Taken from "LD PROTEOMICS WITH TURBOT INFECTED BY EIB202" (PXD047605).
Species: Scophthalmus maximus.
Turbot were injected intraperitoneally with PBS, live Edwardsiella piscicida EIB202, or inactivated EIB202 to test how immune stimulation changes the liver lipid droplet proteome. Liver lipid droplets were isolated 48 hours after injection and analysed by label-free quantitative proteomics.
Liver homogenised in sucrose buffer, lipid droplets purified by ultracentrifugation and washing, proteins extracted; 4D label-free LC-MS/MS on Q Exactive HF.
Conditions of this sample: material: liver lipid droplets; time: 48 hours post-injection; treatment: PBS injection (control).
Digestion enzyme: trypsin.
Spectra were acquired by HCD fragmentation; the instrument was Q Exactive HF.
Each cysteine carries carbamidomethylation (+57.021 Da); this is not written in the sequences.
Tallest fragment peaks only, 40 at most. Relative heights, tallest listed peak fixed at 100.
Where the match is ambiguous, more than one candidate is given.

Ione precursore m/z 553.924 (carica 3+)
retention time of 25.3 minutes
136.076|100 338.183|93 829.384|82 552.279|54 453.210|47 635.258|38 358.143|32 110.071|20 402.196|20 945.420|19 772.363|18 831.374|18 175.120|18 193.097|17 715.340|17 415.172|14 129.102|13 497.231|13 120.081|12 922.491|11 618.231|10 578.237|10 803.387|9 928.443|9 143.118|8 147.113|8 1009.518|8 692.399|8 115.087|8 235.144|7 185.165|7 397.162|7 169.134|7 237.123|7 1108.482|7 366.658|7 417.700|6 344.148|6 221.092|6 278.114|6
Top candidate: NYHYGPVGGYVDYR
Confidence: 0.99
Could also be: none found
Calculated monoisotopic mass: 1658.7478 Da; Matched intensity: 81%; Precursor neutral mass: 1658.750 Da
Ions assigned: 110.07 -> imm H; 136.08 -> imm Y; 175.12 -> y1; 193.10 -> int. YG-CO; 221.09 -> int. YG; 278.11 -> b2; 338.18 -> y2; 358.14 -> b6-NH3^2; 366.66 -> b6^2; 397.16 -> b3-H2O; 415.17 -> b3; 453.21 -> y3; 552.28 -> y4; 578.24 -> b4; 618.23 -> b5-NH3; 635.26 -> b5; 715.34 -> y5; 772.36 -> y6; 803.39 -> a7; 829.38 -> y7; 831.37 -> b7; 928.44 -> y8; 945.42 -> b9; 1108.48 -> b10